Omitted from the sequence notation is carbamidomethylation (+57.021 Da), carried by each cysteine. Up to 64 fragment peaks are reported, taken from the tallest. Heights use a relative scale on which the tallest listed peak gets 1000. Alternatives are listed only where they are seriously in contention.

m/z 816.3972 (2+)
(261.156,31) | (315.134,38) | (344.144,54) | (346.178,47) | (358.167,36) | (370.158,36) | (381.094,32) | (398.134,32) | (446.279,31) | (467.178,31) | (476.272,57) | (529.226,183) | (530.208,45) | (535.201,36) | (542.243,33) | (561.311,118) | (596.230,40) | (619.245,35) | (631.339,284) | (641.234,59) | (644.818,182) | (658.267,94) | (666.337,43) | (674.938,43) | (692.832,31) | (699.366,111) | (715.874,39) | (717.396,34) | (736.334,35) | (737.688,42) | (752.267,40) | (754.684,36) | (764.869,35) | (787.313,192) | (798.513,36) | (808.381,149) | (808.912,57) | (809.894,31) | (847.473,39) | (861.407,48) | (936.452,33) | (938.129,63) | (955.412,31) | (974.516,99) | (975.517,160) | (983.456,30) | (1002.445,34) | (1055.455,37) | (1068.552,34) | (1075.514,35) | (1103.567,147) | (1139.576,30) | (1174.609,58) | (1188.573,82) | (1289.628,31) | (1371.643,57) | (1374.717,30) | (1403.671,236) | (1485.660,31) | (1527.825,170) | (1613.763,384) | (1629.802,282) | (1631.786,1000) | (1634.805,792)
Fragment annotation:
261.16: y2+ +NK
631.34: y6+
974.52: y8+ +EK[+86.0368]
1103.57: y9+ +E
1174.61: y10+ +A
644.82: y11++ +N
1403.67: y12+ +D
344.14: b3+ +DLD
529.23: b5+ +NA
658.27: b6+ +E
787.31: b7+ +E
1371.64: b12+
1485.66: b13+ +N
641.23: b6-NH3+
1055.46: b9-NH3+
1631.79: parent+
Top hit: DLDNAEEK[+86.0368]ADALNK [0.90]
PTMs: hydroxyisobutyrylation on K8
Mass error: +6.9 ppm
Explained intensity: 42%
Bonds covered: 9 of 13
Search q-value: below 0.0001
Protein match: Rab GTPase-activating protein 1 (Rabgap1, A2AWA9)
Protein positions: 868-881

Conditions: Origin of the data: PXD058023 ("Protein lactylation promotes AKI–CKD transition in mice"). The sample under study is from Mus musculus. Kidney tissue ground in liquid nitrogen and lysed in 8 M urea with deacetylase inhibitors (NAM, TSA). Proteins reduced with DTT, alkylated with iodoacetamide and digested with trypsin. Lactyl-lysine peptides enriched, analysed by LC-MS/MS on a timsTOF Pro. The sample: material: kidney. The peptides come from proteins digested with trypsin. These spectra were measured on timsTOF Pro. The peak lists were processed by MaxQuant, which moves fragments of known charge to their 1+ m/z.